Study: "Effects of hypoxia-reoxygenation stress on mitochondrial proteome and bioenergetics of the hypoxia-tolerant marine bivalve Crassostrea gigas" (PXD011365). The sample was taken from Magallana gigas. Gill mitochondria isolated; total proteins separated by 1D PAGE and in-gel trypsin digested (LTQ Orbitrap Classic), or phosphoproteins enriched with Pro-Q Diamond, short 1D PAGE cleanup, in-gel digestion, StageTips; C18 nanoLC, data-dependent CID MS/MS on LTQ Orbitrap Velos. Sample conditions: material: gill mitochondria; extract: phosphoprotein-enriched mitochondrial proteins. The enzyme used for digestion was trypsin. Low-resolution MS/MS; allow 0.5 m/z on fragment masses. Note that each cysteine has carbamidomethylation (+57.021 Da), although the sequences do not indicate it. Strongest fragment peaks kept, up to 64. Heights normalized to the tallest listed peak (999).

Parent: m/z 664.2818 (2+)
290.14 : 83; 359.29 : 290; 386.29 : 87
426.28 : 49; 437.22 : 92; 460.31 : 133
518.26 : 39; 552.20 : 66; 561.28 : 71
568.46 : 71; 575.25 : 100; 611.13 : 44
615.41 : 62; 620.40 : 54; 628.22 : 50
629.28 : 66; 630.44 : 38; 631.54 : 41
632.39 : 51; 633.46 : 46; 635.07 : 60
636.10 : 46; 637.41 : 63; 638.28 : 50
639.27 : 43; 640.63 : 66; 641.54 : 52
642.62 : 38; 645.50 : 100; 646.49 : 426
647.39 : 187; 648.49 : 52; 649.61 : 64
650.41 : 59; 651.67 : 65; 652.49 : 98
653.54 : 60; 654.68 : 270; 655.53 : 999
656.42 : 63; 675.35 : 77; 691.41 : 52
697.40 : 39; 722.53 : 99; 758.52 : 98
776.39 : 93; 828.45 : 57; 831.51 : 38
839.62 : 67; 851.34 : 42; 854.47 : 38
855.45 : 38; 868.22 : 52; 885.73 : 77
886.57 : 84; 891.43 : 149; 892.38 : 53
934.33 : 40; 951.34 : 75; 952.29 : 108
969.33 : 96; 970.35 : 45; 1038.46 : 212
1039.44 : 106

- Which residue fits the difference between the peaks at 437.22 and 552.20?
  Measured gap 114.98 versus residue mass 115.03: a match to aspartate (D).

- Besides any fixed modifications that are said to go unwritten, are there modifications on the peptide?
  No, none.

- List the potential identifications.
  CEFDTNTTPSR, 99%

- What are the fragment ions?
  prec-H2O 2+ at 655.53, y3 at 359.29, y9 at 1038.46, y8 at 891.43, y4 at 460.31, b8-NH3 at 952.29, y9 iso1 at 1039.44, y10-H2O 2+ at 575.25, b8 at 969.33, y7 at 776.39, b3 at 437.22, b2 at 290.14, y6 at 675.35, b8-H2O at 951.34, y5 at 561.28, b4 at 552.20, y8 iso1 at 892.38, b8 iso1 at 970.35, b7-NH3 at 851.34

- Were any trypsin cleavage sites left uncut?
  Missed sites: 0.

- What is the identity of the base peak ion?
  That peak, m/z 655.53, is prec-H2O 2+: the whole peptide after loss of water.